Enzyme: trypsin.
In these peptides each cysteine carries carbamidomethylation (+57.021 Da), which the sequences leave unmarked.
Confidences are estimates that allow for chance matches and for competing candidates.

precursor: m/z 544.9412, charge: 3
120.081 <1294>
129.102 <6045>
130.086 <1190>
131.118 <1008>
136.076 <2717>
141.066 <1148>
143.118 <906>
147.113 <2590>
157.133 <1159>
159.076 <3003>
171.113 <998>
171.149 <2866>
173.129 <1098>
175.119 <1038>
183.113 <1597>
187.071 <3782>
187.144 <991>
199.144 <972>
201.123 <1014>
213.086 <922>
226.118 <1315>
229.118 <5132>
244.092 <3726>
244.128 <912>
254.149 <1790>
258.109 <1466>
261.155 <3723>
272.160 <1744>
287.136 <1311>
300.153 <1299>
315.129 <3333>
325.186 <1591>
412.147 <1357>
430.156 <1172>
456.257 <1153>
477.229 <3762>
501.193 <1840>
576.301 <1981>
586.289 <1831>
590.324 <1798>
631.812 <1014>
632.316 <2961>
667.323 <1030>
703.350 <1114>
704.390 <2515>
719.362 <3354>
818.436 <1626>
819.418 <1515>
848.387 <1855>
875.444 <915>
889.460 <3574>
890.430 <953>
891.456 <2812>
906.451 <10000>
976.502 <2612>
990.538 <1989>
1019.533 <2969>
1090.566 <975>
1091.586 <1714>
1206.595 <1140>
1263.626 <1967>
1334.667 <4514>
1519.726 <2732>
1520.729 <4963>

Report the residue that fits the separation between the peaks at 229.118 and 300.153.
The gap is 71.035, which matches alanine (A), residue mass 71.037.

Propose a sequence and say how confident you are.
LN(deam)AAGDAISDKVSENK
Probability correct: 98%

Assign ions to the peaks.
y1 at 147.113; y2 at 261.155; y4 at 477.229; y5 at 576.301; y6 at 704.390; y7 at 819.418; y8 at 906.451; y9 at 1019.533; y10 at 1090.566; y12²⁺ at 631.812; y15 at 1519.726; b2 at 229.118; b3 at 300.153; y1-H2O at 129.102; y1-NH3 at 130.086; y2-NH3 at 244.128; a2 at 201.123; a3 at 272.160; internal AGD at 244.092; internal N(deam)AA at 258.109; internal N(deam)AAG at 315.129; y15+i at 1520.729